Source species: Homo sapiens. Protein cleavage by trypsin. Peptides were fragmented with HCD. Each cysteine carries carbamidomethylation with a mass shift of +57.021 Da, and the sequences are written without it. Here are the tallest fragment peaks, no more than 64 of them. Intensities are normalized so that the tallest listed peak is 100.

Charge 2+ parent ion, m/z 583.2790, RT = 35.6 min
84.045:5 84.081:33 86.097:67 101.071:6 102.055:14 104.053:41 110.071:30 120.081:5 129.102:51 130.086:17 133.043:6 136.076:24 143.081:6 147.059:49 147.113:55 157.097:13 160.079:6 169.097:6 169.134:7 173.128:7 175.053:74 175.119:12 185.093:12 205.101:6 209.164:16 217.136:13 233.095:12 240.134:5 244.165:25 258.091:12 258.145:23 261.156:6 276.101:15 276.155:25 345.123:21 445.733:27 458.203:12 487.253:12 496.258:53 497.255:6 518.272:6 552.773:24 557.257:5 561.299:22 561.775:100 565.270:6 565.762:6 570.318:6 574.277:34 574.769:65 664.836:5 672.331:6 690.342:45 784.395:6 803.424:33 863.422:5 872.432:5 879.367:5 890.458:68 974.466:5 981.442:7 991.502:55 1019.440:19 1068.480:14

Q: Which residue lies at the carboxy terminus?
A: K = lysine.

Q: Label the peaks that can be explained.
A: 84.045 imm E-H2O | 84.081 imm K-NH3 | 86.097 imm L/I | 102.055 imm E | 104.053 imm M | 129.102 y1-H2O | 130.086 y1-NH3 | 147.059 a1 | 147.113 y1 | 175.053 b1 | 258.091 b2-H2O | 258.145 y2-H2O | 276.101 b2 | 276.155 y2 | 345.123 b3-H2O | 445.733 y7++ | 458.203 b4-H2O | 487.253 y8-H2O++ | 496.258 y8++ | 561.299 y4 | 574.277 parent-H2O++ | 574.769 parent-NH3++ | 672.331 y5-H2O | 690.342 y5 | 803.424 y6 | 890.458 y7 | 991.502 y8 | 1019.440 b8

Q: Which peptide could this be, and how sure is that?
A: (+43.01)-MTSIEREEK (confidence 0.99)

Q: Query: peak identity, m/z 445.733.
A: The ion y7++ accounts for m/z 445.733: the last 7 residues (SIEREEK), charge 2+.

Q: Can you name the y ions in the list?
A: y1, y2, y4, y5, y6, y7 and y8.

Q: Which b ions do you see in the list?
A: b1, b2 and b8.

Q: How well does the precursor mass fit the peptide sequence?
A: The error is -0.9 ppm relative to the theoretical m/z of 583.2795.